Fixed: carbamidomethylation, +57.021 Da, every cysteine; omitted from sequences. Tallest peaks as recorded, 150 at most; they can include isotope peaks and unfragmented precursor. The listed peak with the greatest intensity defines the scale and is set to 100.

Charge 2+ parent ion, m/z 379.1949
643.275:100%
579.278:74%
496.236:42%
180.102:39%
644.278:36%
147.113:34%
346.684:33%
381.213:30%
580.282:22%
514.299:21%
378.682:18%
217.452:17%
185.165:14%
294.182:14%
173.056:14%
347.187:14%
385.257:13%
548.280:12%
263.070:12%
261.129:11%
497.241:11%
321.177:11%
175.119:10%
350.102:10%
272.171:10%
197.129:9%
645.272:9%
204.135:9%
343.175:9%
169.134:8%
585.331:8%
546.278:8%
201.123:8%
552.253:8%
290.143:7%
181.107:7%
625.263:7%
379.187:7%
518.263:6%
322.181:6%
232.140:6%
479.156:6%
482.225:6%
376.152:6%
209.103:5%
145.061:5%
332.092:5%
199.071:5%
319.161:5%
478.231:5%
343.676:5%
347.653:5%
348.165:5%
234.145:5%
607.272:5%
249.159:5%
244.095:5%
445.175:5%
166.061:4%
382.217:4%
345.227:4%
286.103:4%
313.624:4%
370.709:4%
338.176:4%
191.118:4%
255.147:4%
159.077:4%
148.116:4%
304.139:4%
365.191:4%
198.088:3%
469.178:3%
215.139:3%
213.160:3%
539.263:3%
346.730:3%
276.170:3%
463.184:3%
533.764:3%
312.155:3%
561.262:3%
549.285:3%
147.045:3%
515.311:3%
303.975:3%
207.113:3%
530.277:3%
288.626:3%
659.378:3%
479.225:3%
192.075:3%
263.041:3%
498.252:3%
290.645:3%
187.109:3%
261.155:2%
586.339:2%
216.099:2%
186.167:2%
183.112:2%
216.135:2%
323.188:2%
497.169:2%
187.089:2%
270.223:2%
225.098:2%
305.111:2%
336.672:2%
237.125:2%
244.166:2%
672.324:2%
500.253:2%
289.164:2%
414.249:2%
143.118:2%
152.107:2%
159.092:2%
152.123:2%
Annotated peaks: 175.119 y1 +R; 272.171 y2 +P; 385.257 y3 +L; 514.299 y4 +E; 585.331 y5 +A; 173.056 b2 +DG; 244.095 b3 +A; 255.147 y2-NH3; 145.061 a2; 216.099 a3; 586.339 y5 isotope
Assignment: DGAELPR
P(correct): 0.90
Modifications: none
Chemical formula: C31H52N10O12
Calculated monoisotopic mass: 756.3766 Da
Share of listed intensity explained: 9%
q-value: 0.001
Protein's organism: Bos taurus
Order taken from the database: D1-G2

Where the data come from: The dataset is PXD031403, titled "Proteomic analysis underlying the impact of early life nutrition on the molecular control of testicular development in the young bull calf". The biological material was derived from Bos taurus. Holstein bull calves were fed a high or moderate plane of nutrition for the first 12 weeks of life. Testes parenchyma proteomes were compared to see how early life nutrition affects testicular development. The digest was prepared with trypsin. Data were collected with HCD fragmentation on Q Exactive.